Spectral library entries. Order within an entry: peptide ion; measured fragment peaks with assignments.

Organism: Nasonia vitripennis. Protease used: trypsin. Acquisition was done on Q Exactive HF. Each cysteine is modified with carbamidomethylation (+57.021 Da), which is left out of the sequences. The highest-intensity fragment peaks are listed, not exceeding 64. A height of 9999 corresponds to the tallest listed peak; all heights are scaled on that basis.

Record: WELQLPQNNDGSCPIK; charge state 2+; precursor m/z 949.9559
136.08	1755
143.12	1010
147.11	1688 [y1]
159.09	986 [immonium W]
175.12	1609
180.10	615
186.12	1567
199.18	610
201.12	519
202.08	552
204.09	484
212.10	540
214.12	1048
215.14	470
225.12	467
226.15	580
240.13	562
242.15	1725
246.15	879
260.20	519 [y2]
261.13	998
283.14	539
288.13	447 [a2]
316.13	2390 [b2]
317.11	1059
327.20	1133
387.17	473
429.21	1900 [b3]
503.27	1108
543.32	489
557.27	1627 [b4]
625.33	581
661.33	594 [y6]
670.35	1324 [b5]
703.35	1998
787.41	573
816.44	1077
887.46	1215
917.47	1216
922.45	500
936.51	1164
941.45	535 [prec-17^2]
960.38	1450
961.39	1561
977.53	2232
978.52	1018
988.51	1388
991.50	449 [b8-18]
1004.45	480 [y9]
1050.48	531
1086.57	923
1089.55	1073
1124.59	562
1203.60	1011
1212.55	975 [y11-17]
1229.56	9999 [y11]
1252.14	500
1252.62	505
1256.67	500
1290.65	2063
1291.63	3022
1342.63	1855 [y12]
1403.71	561
1404.74	590
How sure: very high

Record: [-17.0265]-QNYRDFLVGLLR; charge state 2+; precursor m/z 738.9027
104.05	1483
110.07	1719
120.08	9999 [immonium F]
129.07	548
129.10	5179
130.07	769
130.09	767
136.08	7982 [immonium Y]
147.11	2446
157.13	1262
158.09	794 [y1-17]
159.08	670
159.09	1548
159.11	754
169.13	670
170.09	692
171.08	1070
171.11	767 [int(GL)]
173.13	1645
175.12	5035 [y1]
185.09	533
185.17	1357
187.11	1456
187.14	655
197.13	1864
199.18	2184 [int(LL-28)]
201.12	2600
215.10	566
215.14	1694
216.14	624
218.10	1396
226.12	799
227.18	1297 [int(LL)]
228.13	585
229.12	608
242.11	542
244.17	548
246.09	589
246.13	579
271.18	709 [y2-17]
288.20	618 [y2]
325.19	599
458.31	1380 [y4]
557.37	953 [y5]
563.26	533
654.33	745
660.27	960 [b5]
688.86	629
717.88	602
729.90	691 [prec-18^2]
730.39	1591 [prec-17^2]
787.43	558
788.43	785
817.53	1307 [y7]
876.45	624
898.46	533
901.49	671
920.44	1312 [b7]
932.55	546 [y8]
933.49	1828
1019.50	645 [b8]
1190.61	572
1274.68	1346 [a11]
1302.68	1302 [b11]
How sure: very high

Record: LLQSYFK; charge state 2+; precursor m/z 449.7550
70.07	1080
72.08	738
74.06	206
82.49	160
84.04	417 [immonium Q-17]
84.08	443 [immonium K-17]
86.10	9999 [immonium L/I]
101.07	825 [immonium Q]
102.06	104
110.07	533
120.08	1132 [immonium F]
129.10	875 [y1-18]
130.06	102
130.09	287 [y1-17]
136.08	918 [immonium Y]
141.10	113
143.12	353
147.11	880 [y1]
157.13	196
171.11	365
173.09	263
175.12	513
185.16	111
199.18	4777 [a2]
216.10	305 [int(QS)]
227.17	841 [b2]
233.17	198
242.15	289 [int(LQ)]
251.10	112 [int(SY)]
286.18	323
294.18	1011 [y2]
302.46	107
327.67	112 [y5-18^2]
361.15	269 [int(QSY-18)]
379.16	340 [int(QSY)]
457.25	365 [y3]
501.31	177
526.23	112
544.27	959 [y4]
615.36	318
654.32	527 [y5-18]
655.31	1097 [y5-17]
672.33	1211 [y5]
785.42	431 [y6]
How sure: very high

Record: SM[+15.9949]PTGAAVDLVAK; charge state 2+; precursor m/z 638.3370
88.04	770 [immonium D]
101.07	640
102.06	813
104.05	419 [immonium M]
110.07	1180
120.08	2734
129.10	9999 [y1-18]
130.09	1295 [y1-17]
131.09	458
136.04	1622
136.08	2954
143.08	1067
147.11	2573 [y1]
154.05	4145
159.08	432
169.13	428
171.11	918
172.07	839
173.13	668
175.12	1616
183.15	652
186.12	1393
187.14	668
199.11	862
199.18	657
200.04	789
200.14	1143 [y2-18]
201.12	638 [y2-17]
212.10	583
218.05	740
218.15	807 [y2]
219.15	603
225.10	1142
234.14	532
235.07	2749 [b2]
240.13	426
269.09	491
373.15	424
446.27	703
521.30	2612 [y11^2]
522.29	445
556.27	664
595.30	470
597.30	540
611.32	552
612.29	518
629.32	489 [prec-18^2]
691.36	561
691.86	597
715.43	570 [y7]
723.36	474
725.38	751
795.38	492
812.94	740
813.44	1483
824.44	470
843.50	1428 [y9]
892.32	844
900.46	451
944.55	843 [y10]
983.44	2370
1041.59	4338 [y11]
1049.47	437
1146.63	467
How sure: very high

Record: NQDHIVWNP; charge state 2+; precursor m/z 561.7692
84.04	1169 [immonium Q-17]
84.08	1889
86.10	9999 [immonium L/I]
87.06	1095 [a1]
101.07	1030 [immonium Q]
102.06	1189
110.07	1583 [immonium H]
116.07	6010 [y1]
120.08	2448
129.07	800
129.10	4216
130.05	693
130.07	1749
130.09	1155
136.08	6557
141.10	711
143.12	664
147.11	2331
159.09	1160 [immonium W]
169.10	597
173.13	574
175.12	1504
183.15	606
187.14	592
199.18	1446
200.14	652
201.12	821
213.09	1081 [y2-17]
215.14	1032
223.11	1742
227.17	622
228.13	819
233.09	2815
241.08	1575
251.10	3042
259.09	830
260.20	1566
297.16	1361
332.16	1598
375.22	661
385.72	995
386.23	1994
396.22	701
435.22	977
455.21	995
495.19	1082 [b4]
511.25	1456
512.25	1581
534.29	1150
580.28	798 [a5]
608.27	1843 [b5]
633.35	844
707.35	2273 [b6]
727.85	1143
734.40	2717
770.44	3598
771.44	7485
793.37	608
870.50	687
893.42	828 [b7]
897.42	713
957.53	609
1007.46	688 [b8]
1008.47	973 [y8]
How sure: very high

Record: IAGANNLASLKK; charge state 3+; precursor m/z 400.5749
84.04	457
84.08	1932 [immonium K-17]
86.10	9999 [immonium L/I]
87.06	320 [immonium N]
101.07	579
102.06	400
110.07	840
120.08	449
129.07	398
129.10	5048 [y1-18]
130.09	981 [y1-17]
136.08	2717
143.12	1086
147.11	2179 [y1]
157.13	795 [a2]
171.11	354
173.09	283
173.13	551
175.12	889
183.15	439
185.13	617 [b2]
185.16	263
187.14	1224
199.18	981
201.12	316
211.14	254
215.14	494
226.12	479
235.14	1111
243.13	256
246.18	305
253.09	376
258.14	255
275.21	393 [y2]
301.66	435
339.20	269
343.20	3750
364.67	338
392.18	270
408.22	264
410.24	280
446.26	310
460.28	518
475.33	543 [y4]
485.28	346
485.77	343
487.80	529
490.26	317
504.75	292
505.25	681
508.30	386 [y10^2]
520.27	301
538.28	771
543.82	480 [y11^2]
544.33	321
546.36	997 [y5]
558.33	295
571.33	1277
588.33	654
591.27	312
602.30	471
632.37	289
637.35	488
685.39	2272
How sure: very high